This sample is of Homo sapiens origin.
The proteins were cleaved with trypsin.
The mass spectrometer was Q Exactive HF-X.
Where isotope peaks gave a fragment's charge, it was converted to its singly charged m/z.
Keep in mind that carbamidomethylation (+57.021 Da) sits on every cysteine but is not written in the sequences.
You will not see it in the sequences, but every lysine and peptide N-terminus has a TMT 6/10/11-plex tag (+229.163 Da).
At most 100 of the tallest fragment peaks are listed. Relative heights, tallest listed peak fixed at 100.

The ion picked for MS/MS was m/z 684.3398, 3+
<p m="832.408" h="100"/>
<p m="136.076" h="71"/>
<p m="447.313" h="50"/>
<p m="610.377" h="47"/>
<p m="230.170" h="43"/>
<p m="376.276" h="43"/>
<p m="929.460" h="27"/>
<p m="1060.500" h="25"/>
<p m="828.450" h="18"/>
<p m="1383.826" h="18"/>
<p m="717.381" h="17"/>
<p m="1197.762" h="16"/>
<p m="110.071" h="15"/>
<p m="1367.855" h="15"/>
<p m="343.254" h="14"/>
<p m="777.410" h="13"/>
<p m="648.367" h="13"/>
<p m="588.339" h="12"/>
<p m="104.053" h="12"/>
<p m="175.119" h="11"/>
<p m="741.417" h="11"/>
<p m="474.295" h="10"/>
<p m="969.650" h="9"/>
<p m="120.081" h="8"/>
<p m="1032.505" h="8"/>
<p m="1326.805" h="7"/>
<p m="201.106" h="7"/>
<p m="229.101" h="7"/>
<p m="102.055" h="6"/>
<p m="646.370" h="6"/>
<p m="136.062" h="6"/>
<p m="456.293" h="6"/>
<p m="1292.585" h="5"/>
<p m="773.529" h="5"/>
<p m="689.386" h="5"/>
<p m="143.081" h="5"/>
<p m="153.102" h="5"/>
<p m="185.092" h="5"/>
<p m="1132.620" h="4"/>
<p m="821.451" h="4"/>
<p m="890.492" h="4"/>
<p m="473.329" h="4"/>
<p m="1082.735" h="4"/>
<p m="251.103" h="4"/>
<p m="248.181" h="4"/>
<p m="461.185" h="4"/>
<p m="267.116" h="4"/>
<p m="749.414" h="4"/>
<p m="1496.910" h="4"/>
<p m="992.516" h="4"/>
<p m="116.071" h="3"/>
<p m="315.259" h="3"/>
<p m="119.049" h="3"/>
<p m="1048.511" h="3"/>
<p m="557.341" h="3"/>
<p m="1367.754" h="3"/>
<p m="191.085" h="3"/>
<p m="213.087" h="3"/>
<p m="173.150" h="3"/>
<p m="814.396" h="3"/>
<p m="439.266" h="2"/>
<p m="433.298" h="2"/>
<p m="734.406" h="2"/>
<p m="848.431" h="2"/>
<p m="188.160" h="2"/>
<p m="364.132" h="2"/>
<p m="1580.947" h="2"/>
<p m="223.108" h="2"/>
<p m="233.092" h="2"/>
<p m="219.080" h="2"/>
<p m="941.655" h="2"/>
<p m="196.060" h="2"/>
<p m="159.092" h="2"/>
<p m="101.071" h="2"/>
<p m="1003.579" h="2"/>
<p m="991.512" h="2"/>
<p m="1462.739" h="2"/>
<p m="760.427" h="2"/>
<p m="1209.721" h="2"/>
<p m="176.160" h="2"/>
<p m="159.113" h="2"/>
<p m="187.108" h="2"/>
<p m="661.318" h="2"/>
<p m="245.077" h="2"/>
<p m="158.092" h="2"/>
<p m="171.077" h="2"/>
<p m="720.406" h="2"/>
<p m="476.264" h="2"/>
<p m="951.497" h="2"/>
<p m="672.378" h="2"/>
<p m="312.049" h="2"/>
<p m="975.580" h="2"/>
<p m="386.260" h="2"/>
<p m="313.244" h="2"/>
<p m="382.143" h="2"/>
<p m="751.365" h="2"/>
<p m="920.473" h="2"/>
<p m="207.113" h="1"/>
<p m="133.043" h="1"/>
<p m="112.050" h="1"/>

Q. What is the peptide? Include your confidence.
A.
1. LMNEDPMYSMYAK (confidence 0.99)

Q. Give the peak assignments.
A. imm. E = 102.055, imm. M = 104.053, imm. Y = 136.076, internal DP-CO = 185.092, internal SM-CO = 191.085, internal PM-CO = 201.106, internal DP = 213.087, internal SM = 219.080, internal YS-CO = 223.108, internal PM = 229.101, intact tag = 230.170, internal YS-H2O = 233.092, internal ED = 245.077, internal YS = 251.103, a1 = 315.259, b1 = 343.254, internal MYS-H2O = 364.132, y1 = 376.276, internal MYS = 382.143, y2 = 447.313, b2 = 474.295, b3 = 588.339, y3 = 610.377, a4 = 689.386, b4 = 717.381, y4 = 741.417, b5-H2O = 814.396, y5 = 828.450, b5 = 832.408, b6 = 929.460, y6 = 991.512, a7 = 1032.505, b7 = 1060.500, b9-H2O = 1292.585

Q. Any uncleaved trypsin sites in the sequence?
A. No site was missed.

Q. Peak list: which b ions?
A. b1, b2, b3, b4, b5, b6 and b7.

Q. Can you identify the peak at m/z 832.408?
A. The ion b5 gives the peak at m/z 832.408; it corresponds to the first 5 residues (LMNED), charge 1+.